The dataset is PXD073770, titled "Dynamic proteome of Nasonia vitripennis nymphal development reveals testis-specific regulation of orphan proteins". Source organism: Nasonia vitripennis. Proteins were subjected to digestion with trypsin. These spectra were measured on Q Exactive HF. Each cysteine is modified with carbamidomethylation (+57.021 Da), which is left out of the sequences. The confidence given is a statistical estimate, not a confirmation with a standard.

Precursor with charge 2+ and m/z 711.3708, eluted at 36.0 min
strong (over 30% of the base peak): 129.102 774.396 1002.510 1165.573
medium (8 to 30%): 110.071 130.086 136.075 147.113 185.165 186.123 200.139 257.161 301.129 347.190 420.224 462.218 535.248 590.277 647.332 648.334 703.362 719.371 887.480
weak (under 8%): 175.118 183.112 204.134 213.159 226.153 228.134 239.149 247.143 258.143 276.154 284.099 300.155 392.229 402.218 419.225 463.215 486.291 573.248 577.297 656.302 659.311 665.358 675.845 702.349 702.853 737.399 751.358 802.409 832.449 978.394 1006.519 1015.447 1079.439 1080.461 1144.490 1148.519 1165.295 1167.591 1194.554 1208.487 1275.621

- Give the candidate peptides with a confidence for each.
  AGKYDLALQDAEK
ID confidence: very strong

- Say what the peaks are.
  y1 at 147.113 | y2 at 276.154 | y3 at 347.190 | y4 at 462.218 | y5 at 590.277 | y6 at 703.362 | y7 at 774.396 | y8 at 887.480 | y9 at 1002.510 | y10 at 1165.573 | y11²⁺ at 647.332 | y12²⁺ at 675.845 | b3 at 257.161 | b4 at 420.224 | b5 at 535.248 | b6 at 648.334 | b7 at 719.371 | b8 at 832.449 | b12 at 1275.621 | y1-H2O at 129.102 | y1-NH3 at 130.086 | y2-H2O at 258.143 | y5-NH3 at 573.248 | b3-H2O at 239.149 | b4-H2O at 402.218 | a4 at 392.229 | precursor-NH3²⁺ at 702.853 | int(GK) at 186.123 | int(DLA) at 300.155 | int(YDLA) at 463.215 | Imm-Y at 136.075